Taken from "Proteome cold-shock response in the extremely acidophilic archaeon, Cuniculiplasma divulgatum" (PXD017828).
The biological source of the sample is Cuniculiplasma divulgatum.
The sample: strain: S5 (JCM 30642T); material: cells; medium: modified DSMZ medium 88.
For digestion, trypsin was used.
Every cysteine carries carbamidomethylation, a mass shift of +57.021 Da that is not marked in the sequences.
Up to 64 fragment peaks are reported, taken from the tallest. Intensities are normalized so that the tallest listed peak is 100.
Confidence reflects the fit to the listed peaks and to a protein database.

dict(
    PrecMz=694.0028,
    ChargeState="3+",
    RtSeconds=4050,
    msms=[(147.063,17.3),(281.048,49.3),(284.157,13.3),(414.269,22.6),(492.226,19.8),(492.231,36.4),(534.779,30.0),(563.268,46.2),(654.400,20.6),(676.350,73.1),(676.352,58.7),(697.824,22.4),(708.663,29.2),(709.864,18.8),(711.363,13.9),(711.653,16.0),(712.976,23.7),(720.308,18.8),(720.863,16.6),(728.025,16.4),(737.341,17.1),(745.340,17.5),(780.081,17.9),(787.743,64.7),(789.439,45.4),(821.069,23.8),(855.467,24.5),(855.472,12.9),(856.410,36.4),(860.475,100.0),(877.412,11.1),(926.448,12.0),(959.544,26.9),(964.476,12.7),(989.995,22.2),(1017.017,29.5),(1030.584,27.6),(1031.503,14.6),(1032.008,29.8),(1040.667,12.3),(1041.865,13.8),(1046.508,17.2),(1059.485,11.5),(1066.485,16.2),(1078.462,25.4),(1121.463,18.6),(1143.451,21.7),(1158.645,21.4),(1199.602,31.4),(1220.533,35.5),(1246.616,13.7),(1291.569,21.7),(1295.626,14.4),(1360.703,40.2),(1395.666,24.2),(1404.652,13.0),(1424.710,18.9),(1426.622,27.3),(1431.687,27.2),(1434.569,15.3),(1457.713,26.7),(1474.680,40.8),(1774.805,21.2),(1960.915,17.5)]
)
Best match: LDVCTMSDGAAVAILASEEK (secure)
Mods: only the fixed ones | Formula: C86H146N22O33S2 | Precursor mass error: +0.1 ppm | Matched intensity: 32% | Backbone bonds with an ion: 10 of 19 | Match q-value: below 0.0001 | Precursor neutral mass: 2078.987 Da | Order not fixed by the main ion series: L1-D2, V3-M6, S7-D8, G9-A10, S17-K20
Assigned peaks: y4 (492.231) | y5 (563.268) | y6 (676.352) | b6 (720.308) | y7 (789.439) | y8 (860.475) | y18++ (926.448) | y9 (959.544) | y10 (1030.584) | b11 (1121.463) | y12 (1158.645) | b12 (1220.533) | b13 (1291.569) | y14 (1360.703) | b14 (1404.652)